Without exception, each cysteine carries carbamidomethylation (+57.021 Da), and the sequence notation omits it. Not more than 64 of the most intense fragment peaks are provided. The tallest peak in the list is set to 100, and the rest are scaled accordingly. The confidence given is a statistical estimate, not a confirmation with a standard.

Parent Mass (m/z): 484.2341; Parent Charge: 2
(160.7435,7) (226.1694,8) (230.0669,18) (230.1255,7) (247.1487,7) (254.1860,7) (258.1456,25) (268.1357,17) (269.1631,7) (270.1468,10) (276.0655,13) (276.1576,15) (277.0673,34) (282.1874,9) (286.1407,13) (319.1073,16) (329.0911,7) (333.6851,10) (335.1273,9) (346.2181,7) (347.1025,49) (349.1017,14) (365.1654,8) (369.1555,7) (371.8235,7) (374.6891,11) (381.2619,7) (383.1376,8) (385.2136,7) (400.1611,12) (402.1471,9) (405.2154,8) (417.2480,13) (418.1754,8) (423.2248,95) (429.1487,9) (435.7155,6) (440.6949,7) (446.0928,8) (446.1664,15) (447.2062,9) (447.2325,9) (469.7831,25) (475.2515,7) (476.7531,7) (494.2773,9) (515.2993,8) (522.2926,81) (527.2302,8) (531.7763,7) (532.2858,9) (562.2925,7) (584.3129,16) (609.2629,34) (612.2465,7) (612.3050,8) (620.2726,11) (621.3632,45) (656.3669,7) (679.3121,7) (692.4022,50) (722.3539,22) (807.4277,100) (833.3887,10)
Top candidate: CDAVVFEK, high
Formula: C42H66N10O14S
Matched intensity: 53%
Protein: Uncharacterized protein (PBANKA_0605900, A0A509AH84)
Location: 233-240
Protein's organism: Plasmodium berghei
Measured neutral mass: 966.454 Da
Ions assigned:
(160.7435,7)[unassigned] (226.1694,8)[unassigned] (230.0669,18)[unassigned] (230.1255,7)[unassigned] (247.1487,7)[unassigned] (254.1860,7)[unassigned] (258.1456,25)[y2-H2O] (268.1357,17)[unassigned] (269.1631,7)[unassigned] (270.1468,10)[unassigned] (276.0655,13)[b2] (276.1576,15)[y2] (277.0673,34)[unassigned] (282.1874,9)[unassigned] (286.1407,13)[internal DAV] (319.1073,16)[a3] (329.0911,7)[b3-H2O] (333.6851,10)[unassigned] (335.1273,9)[unassigned] (346.2181,7)[unassigned] (347.1025,49)[b3] (349.1017,14)[unassigned] (365.1654,8)[unassigned] (369.1555,7)[unassigned] (371.8235,7)[unassigned] (374.6891,11)[unassigned] (381.2619,7)[unassigned] (383.1376,8)[unassigned] (385.2136,7)[unassigned] (400.1611,12)[unassigned] (402.1471,9)[unassigned] (405.2154,8)[y3-H2O] (417.2480,13)[internal AVVF] (418.1754,8)[a4] (423.2248,95)[y3] (429.1487,9)[unassigned] (435.7155,6)[unassigned] (440.6949,7)[unassigned] (446.0928,8)[unassigned] (446.1664,15)[b4] (447.2062,9)[unassigned] (447.2325,9)[unassigned] (469.7831,25)[unassigned] (475.2515,7)[unassigned] (476.7531,7)[unassigned] (494.2773,9)[unassigned] (515.2993,8)[unassigned] (522.2926,81)[y4] (527.2302,8)[b5-H2O] (531.7763,7)[unassigned] (532.2858,9)[unassigned] (562.2925,7)[unassigned] (584.3129,16)[unassigned] (609.2629,34)[unassigned] (612.2465,7)[unassigned] (612.3050,8)[unassigned] (620.2726,11)[unassigned] (621.3632,45)[y5] (656.3669,7)[unassigned] (679.3121,7)[unassigned] (692.4022,50)[y6] (722.3539,22)[unassigned] (807.4277,100)[y7] (833.3887,10)[unassigned]

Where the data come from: The proteins underwent trypsin digestion. Acquisition was done on timsTOF Pro.